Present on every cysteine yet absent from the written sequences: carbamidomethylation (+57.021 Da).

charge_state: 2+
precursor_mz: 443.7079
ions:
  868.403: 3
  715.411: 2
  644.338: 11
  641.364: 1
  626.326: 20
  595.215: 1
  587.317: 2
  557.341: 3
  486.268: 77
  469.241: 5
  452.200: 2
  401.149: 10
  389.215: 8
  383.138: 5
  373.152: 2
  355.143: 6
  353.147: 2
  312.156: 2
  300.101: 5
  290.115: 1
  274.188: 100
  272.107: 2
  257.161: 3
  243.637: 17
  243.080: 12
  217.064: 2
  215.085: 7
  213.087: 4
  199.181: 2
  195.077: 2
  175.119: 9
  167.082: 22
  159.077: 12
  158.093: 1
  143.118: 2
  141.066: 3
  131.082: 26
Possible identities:
#1 (-17.03)-QMGTPDVR [0.99]
PTMs: cyclisation to pyroglutamate on the N-terminus
Chemical formula: C36H59N11O13S
Calculated monoisotopic mass: 885.4015 Da
Precursor error: -0.2 ppm
Intensity explained: 88%
Bond coverage: 6 of 7
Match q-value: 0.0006
Peaks accounted for: int(GT-CO) (131.082), int(GT-H2O) (141.066), y1-NH3 (158.093), int(GT) (159.077), y1 (175.119), int(PD) (213.087), a2 (215.085), b2 (243.080), y4++ (243.637), y2-NH3 (257.161), a3 (272.107), y2 (274.188), int(MGT) (290.115), b3 (300.101), int(PDV) (312.156), a4 (373.152), b4-H2O (383.138), y3 (389.215), b4 (401.149), y4-NH3 (469.241), y4 (486.268), y5 (587.317), b6-H2O (595.215), y6-H2O (626.326), y6 (644.338)

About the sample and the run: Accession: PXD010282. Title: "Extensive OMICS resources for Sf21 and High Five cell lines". Species listed for the study: Spodoptera frugiperda and Trichoplusia ni. Recorded for this sample: strain: High Five; material: cells; extract: tryptic peptides, high pH reversed-phase prefractionated; method: MaxQuant Andromeda peak list, HCD FTMS. Proteins were cut into peptides with trypsin. Multiply charged fragments may be listed at their singly charged m/z, since the data were charge-deconvoluted.